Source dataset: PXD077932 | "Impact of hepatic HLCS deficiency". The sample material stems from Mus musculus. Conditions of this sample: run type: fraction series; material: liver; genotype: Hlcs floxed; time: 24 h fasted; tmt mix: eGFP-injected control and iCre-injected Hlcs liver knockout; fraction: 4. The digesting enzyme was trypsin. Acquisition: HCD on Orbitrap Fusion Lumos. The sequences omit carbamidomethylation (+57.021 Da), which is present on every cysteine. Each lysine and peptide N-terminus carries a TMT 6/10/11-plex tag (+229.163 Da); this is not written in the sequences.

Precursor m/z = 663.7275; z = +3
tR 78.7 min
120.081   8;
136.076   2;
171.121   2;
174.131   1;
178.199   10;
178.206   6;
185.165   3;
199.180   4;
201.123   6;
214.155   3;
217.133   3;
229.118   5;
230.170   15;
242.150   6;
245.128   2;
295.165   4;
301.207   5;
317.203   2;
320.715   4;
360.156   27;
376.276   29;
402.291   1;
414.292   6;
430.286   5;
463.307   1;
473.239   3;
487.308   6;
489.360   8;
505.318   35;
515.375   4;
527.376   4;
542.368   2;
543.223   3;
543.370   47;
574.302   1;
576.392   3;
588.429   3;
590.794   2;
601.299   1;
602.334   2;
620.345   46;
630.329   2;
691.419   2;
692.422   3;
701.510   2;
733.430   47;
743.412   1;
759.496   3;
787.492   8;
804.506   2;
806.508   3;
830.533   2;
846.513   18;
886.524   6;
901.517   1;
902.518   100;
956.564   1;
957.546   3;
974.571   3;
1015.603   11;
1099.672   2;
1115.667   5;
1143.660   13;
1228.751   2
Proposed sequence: AILP(ox)FDLQIIDEK
Confidence in the match: 35%
Precursor neutral mass: 1988.161 Da
Fragment matches:
* 120.081 = F immonium
* 201.123 = int(DL-28)
* 214.155 = int(LQ-28)
* 229.118 = int(DL)
* 230.170 = whole tag
* 242.150 = int(LQ)
* 301.207 = b1
* 376.276 = y1
* 414.292 = b2
* 487.308 = y2-18
* 505.318 = y2
* 527.376 = b3
* 602.334 = y3-18
* 620.345 = y3
* 733.430 = y4
* 759.496 = a5
* 787.492 = b5
* 846.513 = y5
* 902.518 = b6
* 956.564 = y6-18
* 957.546 = y6-17
* 974.571 = y6
* 1015.603 = b7
* 1115.667 = a8
* 1143.660 = b8